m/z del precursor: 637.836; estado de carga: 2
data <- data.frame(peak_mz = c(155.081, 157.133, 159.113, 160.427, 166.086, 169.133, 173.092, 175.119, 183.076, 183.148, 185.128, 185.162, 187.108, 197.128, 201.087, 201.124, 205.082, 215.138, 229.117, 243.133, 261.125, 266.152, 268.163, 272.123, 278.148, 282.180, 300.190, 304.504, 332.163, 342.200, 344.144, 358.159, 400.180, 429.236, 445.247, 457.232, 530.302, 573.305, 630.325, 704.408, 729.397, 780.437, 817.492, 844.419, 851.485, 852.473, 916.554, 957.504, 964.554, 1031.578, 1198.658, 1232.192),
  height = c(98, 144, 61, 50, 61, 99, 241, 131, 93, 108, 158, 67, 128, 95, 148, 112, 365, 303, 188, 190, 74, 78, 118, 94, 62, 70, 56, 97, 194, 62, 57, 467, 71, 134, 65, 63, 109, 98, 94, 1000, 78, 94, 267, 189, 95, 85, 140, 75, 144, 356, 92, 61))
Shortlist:
- ALM[Oxidation]LQGVDLLAD - almost certain, 99%
Formula: C55H95N13O19S
Calculated monoisotopic mass: 1273.6588 Da
Explained intensity: 21%
Bonds covered: 9 of 11
Protein match: 60 kDa heat shock protein, mitochondrial (HSPD1, P10809)
Protein's organism: Homo sapiens
Precursor neutral mass: 1273.657 Da
Termini: one end was not made by the enzyme
Explained peaks:
- 205.082: y2
- 185.128: b2
- 332.163: b3
- 445.247: b4
- 573.305: b5
- 630.325: b6
- 729.397: b7
- 844.419: b8
- 957.504: b9
- 268.163: b3-CH4SO
- 157.133: a2

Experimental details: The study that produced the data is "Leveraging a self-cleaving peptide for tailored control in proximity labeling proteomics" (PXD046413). Sample: Homo sapiens. Peptides were produced with trypsin as the protease. Analysis was carried out on Q Exactive HF. The peak lists were processed by MaxQuant, which moves fragments of known charge to their 1+ m/z.